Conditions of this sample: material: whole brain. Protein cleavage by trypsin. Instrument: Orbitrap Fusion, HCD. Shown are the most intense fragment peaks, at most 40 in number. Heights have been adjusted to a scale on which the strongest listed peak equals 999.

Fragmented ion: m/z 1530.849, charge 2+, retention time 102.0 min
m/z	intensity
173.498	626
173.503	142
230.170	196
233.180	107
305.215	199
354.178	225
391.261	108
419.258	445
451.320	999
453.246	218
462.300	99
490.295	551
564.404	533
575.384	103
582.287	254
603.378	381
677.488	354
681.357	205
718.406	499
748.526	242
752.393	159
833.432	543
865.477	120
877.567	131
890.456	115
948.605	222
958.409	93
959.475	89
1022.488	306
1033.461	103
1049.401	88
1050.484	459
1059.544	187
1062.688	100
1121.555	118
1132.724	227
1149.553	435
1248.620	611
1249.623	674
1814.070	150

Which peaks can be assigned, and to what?
451.320 [y1 +K[+304.2071]] | 564.404 [y2 +I] | 677.488 [y3 +L] | 748.526 [y4 +A] | 877.567 [y5 +E] | 948.605 [y6 +A] | 1132.724 [y8 +AL] | 419.258 [b1 +[+304.2071]-N] | 490.295 [b2 +A] | 603.378 [b3 +I] | 718.406 [b4 +D] | 833.432 [b5 +D] | 890.456 [b6 +G] | 1050.484 [b7 +C[+57.0215]] | 1149.553 [b8 +V] | 1248.620 [b9 +V] | 1033.461 [b7-NH3] | 391.261 [a1] | 462.300 [a2] | 575.384 [a3] | 1022.488 [a7] | 1121.555 [a8] | 354.178 [internal PGAGA] | 453.246 [internal PGAGAV] | 305.215 [tag ion] | 1249.623 [b9 13C]

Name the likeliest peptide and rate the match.
[+304.2071]-NAIDDGC[+57.0215]VVPGAGAVEVALAEALIK[+304.2071] - 99%

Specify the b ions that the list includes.
b1, b2, b3, b4, b5, b6, b7, b8 and b9.

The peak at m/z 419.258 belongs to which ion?
The m/z 419.258 peak is b1, meaning the first residue (N), charge 1+.

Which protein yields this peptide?
T-complex protein 1 subunit zeta (Cct6a, F7ELS2), residues 432 to 456.

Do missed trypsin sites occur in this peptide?
None.